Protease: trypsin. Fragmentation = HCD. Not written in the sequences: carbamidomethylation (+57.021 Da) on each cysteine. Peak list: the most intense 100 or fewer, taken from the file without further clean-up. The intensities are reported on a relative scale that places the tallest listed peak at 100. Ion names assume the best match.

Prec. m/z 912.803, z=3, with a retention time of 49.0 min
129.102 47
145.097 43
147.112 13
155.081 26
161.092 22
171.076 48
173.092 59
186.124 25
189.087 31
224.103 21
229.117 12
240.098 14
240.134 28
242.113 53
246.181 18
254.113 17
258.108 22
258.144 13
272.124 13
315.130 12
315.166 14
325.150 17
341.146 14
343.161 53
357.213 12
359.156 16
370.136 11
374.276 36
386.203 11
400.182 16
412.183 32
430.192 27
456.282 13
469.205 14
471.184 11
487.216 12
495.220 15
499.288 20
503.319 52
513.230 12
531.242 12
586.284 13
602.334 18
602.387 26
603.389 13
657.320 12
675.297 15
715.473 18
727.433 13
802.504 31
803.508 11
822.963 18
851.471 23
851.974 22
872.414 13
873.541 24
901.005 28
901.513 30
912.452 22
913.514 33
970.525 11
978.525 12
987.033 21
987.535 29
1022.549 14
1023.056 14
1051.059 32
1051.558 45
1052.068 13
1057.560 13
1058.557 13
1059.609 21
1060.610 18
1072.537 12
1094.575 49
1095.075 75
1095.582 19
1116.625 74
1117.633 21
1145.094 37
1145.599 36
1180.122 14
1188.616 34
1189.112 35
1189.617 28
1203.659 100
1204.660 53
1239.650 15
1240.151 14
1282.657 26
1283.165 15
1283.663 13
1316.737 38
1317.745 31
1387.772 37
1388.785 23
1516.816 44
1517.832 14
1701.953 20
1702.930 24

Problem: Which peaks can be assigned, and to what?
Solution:
129.102  y1-H2O
145.097  a2
147.112  y1
155.081  b2-H2O
161.092  TS-CO internal
171.076  TS-H2O internal
173.092  b2
186.124  GK internal
189.087  TS internal
229.117  VE internal
240.098  GEA-H2O internal
240.134  KE-H2O internal
242.113  b3-H2O
246.181  y2
258.108  GEA internal
258.144  KE internal
272.124  GDV internal
315.130  GGEA internal
315.166  GKE internal
343.161  b4-H2O
357.213  VEK internal
374.276  y3
386.203  GKEA internal
430.192  b5-H2O
456.282  VEKV internal
503.319  y4
531.242  b6-H2O
602.334  y12^2
602.387  y5
603.389  y5+i
675.297  b8-H2O
715.473  y6
802.504  y7
803.508  y7+i
822.963  y16^2
851.471  y17^2
851.974  y17^2+i
873.541  y8
901.005  y18^2
901.513  y18^2+i
978.525  y20-NH3^2
987.033  y20^2
987.535  y20^2+i
1022.549  y21^2
1023.056  y21^2+i
1051.059  y22^2
1051.558  y22^2+i
1052.068  y22^2+2i
1059.609  y10
1060.610  y10+i
1094.575  y23^2
1095.075  y23^2+i
1095.582  y23^2+2i
1116.625  y11
1117.633  y11+i
1145.094  y24^2
1145.599  y24^2+i
1188.616  y25^2
1189.112  y25^2+i
1189.617  y25^2+2i
1203.659  y12
1204.660  y12+i
1282.657  y27^2
1283.165  y27^2+i
1283.663  y27^2+2i
1316.737  y13
1317.745  y13+i
1387.772  y14
1388.785  y14+i
1516.816  y15
1517.832  y15+i
1701.953  y17

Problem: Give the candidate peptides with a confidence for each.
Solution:
- ATSTSTSGAGDVGKEALSGGEASLVEKVK, 0.99

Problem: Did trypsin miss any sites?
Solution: Missed after K14 and K27; count 2.

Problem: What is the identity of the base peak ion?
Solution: The ion y12 gives the peak at m/z 1203.659; it corresponds to the last 12 residues (SGGEASLVEKVK), charge 1+.

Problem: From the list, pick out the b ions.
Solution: b2.

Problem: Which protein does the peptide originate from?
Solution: MAP7 domain-containing protein 2 (MAP7D2, Q96T17), residues 229 to 257.